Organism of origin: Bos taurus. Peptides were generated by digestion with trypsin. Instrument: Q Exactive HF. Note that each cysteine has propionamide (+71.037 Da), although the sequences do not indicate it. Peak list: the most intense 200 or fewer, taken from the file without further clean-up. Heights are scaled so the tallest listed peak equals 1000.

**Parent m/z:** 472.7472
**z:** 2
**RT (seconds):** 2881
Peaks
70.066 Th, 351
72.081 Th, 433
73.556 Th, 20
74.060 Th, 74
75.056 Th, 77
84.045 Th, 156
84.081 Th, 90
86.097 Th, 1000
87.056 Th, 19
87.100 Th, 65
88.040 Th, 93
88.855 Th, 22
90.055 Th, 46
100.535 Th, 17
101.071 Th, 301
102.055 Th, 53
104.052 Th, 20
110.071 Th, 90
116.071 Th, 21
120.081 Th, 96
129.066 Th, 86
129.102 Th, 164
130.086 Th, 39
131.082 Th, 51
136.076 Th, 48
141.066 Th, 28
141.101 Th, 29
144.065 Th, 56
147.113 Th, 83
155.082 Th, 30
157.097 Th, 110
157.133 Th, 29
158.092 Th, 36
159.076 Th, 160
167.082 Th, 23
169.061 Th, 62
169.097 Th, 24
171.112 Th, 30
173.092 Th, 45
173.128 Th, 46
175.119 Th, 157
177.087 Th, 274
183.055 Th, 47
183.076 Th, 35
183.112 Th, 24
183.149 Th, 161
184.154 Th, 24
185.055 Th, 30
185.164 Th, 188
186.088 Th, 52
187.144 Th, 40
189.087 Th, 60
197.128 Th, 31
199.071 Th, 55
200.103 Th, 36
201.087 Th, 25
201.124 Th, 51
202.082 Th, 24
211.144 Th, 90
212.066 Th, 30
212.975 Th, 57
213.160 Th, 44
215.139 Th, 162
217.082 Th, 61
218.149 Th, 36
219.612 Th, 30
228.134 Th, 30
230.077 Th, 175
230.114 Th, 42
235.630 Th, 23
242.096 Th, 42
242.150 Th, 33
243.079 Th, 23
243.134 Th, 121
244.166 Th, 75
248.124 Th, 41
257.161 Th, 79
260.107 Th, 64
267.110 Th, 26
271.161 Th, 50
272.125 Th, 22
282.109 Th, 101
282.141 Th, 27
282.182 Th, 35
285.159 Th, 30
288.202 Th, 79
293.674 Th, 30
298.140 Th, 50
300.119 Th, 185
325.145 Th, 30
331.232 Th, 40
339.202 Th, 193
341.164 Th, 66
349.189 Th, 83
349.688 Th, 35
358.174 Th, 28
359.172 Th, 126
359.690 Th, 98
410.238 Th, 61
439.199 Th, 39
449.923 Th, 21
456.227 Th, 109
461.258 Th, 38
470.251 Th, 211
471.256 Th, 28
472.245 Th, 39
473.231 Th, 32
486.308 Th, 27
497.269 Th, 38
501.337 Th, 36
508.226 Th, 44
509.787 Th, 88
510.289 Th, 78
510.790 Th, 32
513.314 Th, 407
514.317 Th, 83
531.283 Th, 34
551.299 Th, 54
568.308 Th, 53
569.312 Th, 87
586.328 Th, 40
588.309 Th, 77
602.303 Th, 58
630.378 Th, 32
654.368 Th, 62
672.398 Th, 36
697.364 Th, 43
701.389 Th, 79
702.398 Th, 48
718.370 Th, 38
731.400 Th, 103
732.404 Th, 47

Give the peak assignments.
90.055,y1
177.087,y2
248.124,y3
260.107,b2
359.172,b3
456.227,b4
569.312,b5
697.364,b6
159.076,y2-H2O
230.114,y3-H2O
358.174,y4-H2O
568.308,y6-H2O
242.096,b2-H2O
243.079,b2-NH3
341.164,b3-H2O
439.199,b4-NH3
551.299,b5-H2O
101.071,a1
339.202,internal PLQ
410.238,internal PLQA
497.269,internal PLQAS
70.066,P immonium
72.081,V immonium
84.045,Q-NH3 immonium
86.097,L/I immonium
104.052,M immonium
87.100,L/I immonium M+1

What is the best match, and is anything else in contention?
QMVPLQASA - 0.99